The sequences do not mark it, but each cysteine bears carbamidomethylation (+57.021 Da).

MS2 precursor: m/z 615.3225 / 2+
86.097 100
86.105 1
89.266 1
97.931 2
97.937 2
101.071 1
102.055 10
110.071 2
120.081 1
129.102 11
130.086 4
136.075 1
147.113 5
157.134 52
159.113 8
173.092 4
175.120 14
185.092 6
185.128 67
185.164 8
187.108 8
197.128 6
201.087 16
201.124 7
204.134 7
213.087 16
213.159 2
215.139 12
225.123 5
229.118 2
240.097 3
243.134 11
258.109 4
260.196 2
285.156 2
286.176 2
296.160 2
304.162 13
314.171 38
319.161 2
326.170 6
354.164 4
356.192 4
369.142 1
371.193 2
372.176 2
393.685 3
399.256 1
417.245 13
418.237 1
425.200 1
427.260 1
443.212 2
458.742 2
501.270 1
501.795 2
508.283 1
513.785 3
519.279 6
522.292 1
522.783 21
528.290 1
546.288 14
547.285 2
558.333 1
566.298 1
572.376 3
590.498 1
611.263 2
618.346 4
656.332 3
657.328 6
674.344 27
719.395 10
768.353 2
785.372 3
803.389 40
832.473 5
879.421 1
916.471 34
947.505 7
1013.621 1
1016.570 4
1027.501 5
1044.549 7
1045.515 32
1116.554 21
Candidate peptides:
1. IAELEQEIER (99%)
Chemical formula: C52H88N14O20 | Calculated monoisotopic mass: 1228.6299 Da | Intensity explained: 72% | Backbone bonds with an ion: 9 of 9 | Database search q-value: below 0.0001 | Protein: Tropomyosin 3 (Q0ZDL9) | Position in protein: 148-157 | Protein's organism: Nematostella vectensis
Interpreted peaks: 86.097 (immonium L/I) | 101.071 (immonium Q) | 102.055 (immonium E) | 157.134 (a2) | 173.092 (int(AE-CO)) | 175.120 (y1) | 185.128 (b2) | 201.087 (int(AE)) | 215.139 (int(EL-CO)) | 225.123 (int(EL-H2O)) | 240.097 (int(EQ-H2O)) | 243.134 (int(EL)) | 258.109 (int(EQ)) | 286.176 (a3) | 296.160 (b3-H2O) | 304.162 (y2) | 314.171 (b3) | 354.164 (int(ELE-H2O)) | 371.193 (int(LEQ)) | 372.176 (int(ELE)) | 393.685 (y6-NH3²⁺) | 417.245 (y3) | 427.260 (b4) | 443.212 (int(AELE)) | 458.742 (y7²⁺) | 546.288 (y4) | 656.332 (y5-H2O) | 674.344 (y5) | 785.372 (y6-H2O) | 803.389 (y6) | 916.471 (y7) | 1027.501 (y8-H2O) | 1045.515 (y8) | 1116.554 (y9)

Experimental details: This sample is of Nematostella vectensis origin. Digestion enzyme: trypsin. The instrument in this experiment was Q Exactive; ions were fragmented by HCD.